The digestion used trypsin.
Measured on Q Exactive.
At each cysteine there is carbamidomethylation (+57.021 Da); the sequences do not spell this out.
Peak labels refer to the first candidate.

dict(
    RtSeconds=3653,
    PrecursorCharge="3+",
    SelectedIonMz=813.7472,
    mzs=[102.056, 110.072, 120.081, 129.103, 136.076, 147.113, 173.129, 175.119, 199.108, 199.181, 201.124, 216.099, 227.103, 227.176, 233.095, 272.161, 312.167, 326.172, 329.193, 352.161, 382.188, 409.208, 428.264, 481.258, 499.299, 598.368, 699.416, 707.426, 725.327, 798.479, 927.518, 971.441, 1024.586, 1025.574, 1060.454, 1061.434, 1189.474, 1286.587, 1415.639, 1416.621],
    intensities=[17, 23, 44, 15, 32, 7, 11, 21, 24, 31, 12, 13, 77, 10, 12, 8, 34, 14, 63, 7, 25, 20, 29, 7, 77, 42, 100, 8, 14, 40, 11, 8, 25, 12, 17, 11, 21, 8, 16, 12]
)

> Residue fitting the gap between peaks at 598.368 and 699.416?
Between the peaks lies a gap of 101.048, matching threonine (T), for which the residue mass is 101.048.

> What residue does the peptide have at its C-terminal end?
Arginine (R)

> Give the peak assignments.
Imm-E 102.056, Imm-H 110.072, Imm-F 120.081, Imm-Y 136.076, internal VT-CO 173.129, y1 175.119, internal EP-CO 199.108, a2 199.181, internal VT 201.124, internal EP 227.103, b2 227.176, internal TVA 272.161, y3-NH3 312.167, internal PEV 326.172, y3 329.193, internal HVD 352.161, internal PFH 382.188, y4 428.264, internal PFHV 481.258, y5 499.299, y6 598.368, y7 699.416, b6 707.426, internal PFHVDE 725.327, y8 798.479, y9 927.518, y10 1024.586, b12 1415.639

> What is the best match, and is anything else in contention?
ILPFHVDEYGDEPEVTVAVPGR, probability 0.99

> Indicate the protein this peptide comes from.
Galactokinase (HMPREF9195_01691, A0AA87NRA7, Treponema medium), residues 4 to 25.

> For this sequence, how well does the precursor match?
+3.3 ppm, based on a calculated m/z of 813.7445.

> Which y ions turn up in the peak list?
y1, y3, y4, y5, y6, y7, y8, y9 and y10.